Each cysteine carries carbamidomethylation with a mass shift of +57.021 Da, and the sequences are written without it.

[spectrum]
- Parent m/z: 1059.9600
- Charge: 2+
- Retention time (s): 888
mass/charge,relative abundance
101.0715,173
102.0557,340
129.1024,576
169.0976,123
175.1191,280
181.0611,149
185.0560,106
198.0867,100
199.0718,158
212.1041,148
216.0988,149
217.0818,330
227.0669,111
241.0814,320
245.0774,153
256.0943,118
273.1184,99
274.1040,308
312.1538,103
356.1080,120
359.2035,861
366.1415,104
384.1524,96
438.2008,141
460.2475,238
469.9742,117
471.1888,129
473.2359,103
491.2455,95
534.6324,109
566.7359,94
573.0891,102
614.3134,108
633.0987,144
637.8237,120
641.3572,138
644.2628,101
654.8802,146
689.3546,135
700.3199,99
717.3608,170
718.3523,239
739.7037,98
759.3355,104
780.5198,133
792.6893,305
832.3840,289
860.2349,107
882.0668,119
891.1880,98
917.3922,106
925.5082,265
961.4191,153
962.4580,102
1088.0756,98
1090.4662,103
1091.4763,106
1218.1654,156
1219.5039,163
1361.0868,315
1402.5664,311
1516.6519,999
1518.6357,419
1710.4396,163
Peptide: LSEGSQPAEEEEDQETPSR isolated at M+1
Estimated confidence: 0.90
Formula: C84H132N24O40; Calculated monoisotopic mass: 2116.9033 Da; Backbone bonds with an ion: 9 of 18; From protein: Apoptotic chromatin condensation inducer in the nucleus (ACIN1, Q9UKV3); Precursor neutral mass: 2117.905 Da (M+1 peak)
Peak annotations: imm Q 101.0715 | imm E 102.0557 | y1+ 175.1191 | int(SEG-H2O) 256.0943 | int(GSQ) 273.1184 | int(SEG) 274.1040 | b3-H2O+ 312.1538 | y3+ 359.2035 | y4+ 460.2475 | y6-NH3+ 700.3199 | y6+ 717.3608 | y7+ 832.3840 | y8+ 961.4191 | y9+ 1090.4662 | y9+ iso1 1091.4763 | y10+ 1219.5039 | y12-NH3+ 1402.5664 | y13+ 1516.6519

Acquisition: organism=Homo sapiens. Sample details: material: peripheral blood mononuclear cells; treatment: inflammatory stimulation plus dexamethasone; extract: nuclear proteins; method: Q Exactive LC-MS/MS. The peptides result from digestion with trypsin. Fragmentation = HCD.